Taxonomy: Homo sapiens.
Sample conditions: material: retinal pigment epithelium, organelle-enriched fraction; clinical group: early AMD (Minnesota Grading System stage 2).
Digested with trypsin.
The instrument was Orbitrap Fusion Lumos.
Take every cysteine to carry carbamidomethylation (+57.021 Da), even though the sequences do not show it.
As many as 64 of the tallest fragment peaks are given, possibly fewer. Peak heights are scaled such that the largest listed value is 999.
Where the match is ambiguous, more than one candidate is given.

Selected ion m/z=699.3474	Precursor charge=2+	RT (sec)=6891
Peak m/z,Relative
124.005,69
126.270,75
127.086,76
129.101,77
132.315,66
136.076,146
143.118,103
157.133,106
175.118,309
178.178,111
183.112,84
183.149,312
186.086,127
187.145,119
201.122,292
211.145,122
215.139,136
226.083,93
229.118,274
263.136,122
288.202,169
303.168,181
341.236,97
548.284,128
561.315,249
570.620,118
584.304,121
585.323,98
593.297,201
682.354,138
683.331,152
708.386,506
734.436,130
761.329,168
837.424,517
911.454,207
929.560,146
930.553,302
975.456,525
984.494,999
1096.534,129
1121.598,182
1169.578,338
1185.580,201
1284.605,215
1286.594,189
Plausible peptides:
#1 LDGQFEFCLLR | firm
Modifications: only the fixed ones; Monoisotopic mass: 1396.6809 Da; Error: -0.5 ppm; Share of listed intensity explained: 43%; Bond coverage: 8 of 10; Protein: Gasdermin-E (GSDME, O60443); Position in protein: 228-238; Order not shown by the fragments: G3-Q4, C8-L9
Peak labels:
984.494	y7
837.424	y6
708.386	y5
1169.578	y9
175.118	y1
201.122	a2
229.118	b2
561.315	y4
1284.605	y10
288.202	y2
186.086	int GQ